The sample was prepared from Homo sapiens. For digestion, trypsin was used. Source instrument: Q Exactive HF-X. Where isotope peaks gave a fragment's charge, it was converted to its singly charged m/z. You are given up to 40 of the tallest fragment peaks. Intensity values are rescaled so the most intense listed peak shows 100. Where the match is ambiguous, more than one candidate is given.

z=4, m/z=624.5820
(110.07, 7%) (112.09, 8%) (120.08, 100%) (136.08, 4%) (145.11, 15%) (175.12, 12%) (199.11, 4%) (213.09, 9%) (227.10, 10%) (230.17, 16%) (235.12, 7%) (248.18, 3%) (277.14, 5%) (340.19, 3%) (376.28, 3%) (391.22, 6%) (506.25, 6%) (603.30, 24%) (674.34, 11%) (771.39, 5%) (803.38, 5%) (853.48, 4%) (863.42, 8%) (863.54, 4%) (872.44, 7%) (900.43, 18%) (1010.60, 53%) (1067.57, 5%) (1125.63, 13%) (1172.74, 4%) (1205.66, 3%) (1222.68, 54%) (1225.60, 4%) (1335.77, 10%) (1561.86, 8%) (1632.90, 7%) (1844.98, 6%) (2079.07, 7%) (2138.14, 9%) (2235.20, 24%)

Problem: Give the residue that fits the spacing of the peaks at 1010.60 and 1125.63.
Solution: Between the peaks lies a gap of 115.03, matching aspartate (D), for which the residue mass is 115.03.

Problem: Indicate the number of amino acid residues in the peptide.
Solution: Residue count: 19.

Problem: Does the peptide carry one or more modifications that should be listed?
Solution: Reportable modification: yes; acetylation on the N-terminus and a TMT 6/10/11-plex tag on K18.

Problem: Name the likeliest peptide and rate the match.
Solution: [Acetyl]-AFPHRPDAPELPDFSMLK[TMT6plex]R, near certain

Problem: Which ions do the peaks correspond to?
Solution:
* 175.12 = y1
* 863.54 = y5
* 1010.60 = y6
* 1125.63 = y7
* 1222.68 = y8
* 1335.77 = y9
* 1561.86 = y11
* 1632.90 = y12
* 1844.98 = y14
* 2138.14 = y16
* 2235.20 = y17
* 863.42 = b7
* 1205.66 = y8-NH3
* 199.11 = int(PE-CO)
* 213.09 = int(PD)
* 227.10 = int(PE)
* 235.12 = int(PH)
* 340.19 = int(PEL)
* 391.22 = int(PHR)
* 506.25 = int(HRPD)
* 603.30 = int(PHRPD)
* 674.34 = int(PHRPDA)
* 110.07 = imm(H)
* 112.09 = imm(R-NH3)
* 120.08 = imm(F)
* 230.17 = whole tag

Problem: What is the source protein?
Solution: Vacuolar protein sorting-associated protein 33B (VPS33B, Q9H267), residues 2 to 20.